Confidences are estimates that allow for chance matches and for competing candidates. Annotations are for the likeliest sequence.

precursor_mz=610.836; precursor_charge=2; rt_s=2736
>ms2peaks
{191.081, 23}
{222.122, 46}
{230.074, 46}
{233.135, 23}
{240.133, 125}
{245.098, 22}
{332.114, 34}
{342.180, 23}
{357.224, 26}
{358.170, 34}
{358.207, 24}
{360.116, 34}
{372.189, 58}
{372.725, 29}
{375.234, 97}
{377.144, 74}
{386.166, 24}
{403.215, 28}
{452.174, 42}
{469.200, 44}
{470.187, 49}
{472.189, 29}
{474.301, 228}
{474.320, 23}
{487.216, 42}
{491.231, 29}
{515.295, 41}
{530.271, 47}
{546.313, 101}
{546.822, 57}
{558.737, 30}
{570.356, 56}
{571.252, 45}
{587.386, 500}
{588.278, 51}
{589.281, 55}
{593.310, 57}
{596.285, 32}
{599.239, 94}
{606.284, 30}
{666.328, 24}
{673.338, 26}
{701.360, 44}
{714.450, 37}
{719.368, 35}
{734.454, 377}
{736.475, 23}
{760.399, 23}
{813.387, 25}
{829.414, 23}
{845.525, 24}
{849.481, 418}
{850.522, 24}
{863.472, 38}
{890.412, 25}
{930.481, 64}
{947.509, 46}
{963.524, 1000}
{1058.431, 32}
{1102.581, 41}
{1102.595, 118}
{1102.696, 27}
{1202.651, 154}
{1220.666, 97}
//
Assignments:
375.234 → y3
474.301 → y4
587.386 → y5
734.454 → y6
849.481 → y7
963.524 → y8
546.313 → y9^2+
372.189 → b3
487.216 → b4
357.224 → y3-18
358.207 → y3-17
570.356 → y5-17
240.133 → b2-18
469.200 → b4-18
470.187 → b4-17
829.414 → b7-17
1220.666 → parent
230.074 → internal-ND
358.170 → internal-KND
377.144 → internal-NDF
Candidate sequences:
1. EKNDFLVSLR	almost certain, 99%
Modified residues: none
Intensity explained: 66%
Bond coverage: 7 of 9
Observed mass: 1219.657 Da

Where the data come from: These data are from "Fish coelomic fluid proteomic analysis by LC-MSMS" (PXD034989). Digested with trypsin. Acquisition instrument: timsTOF Pro.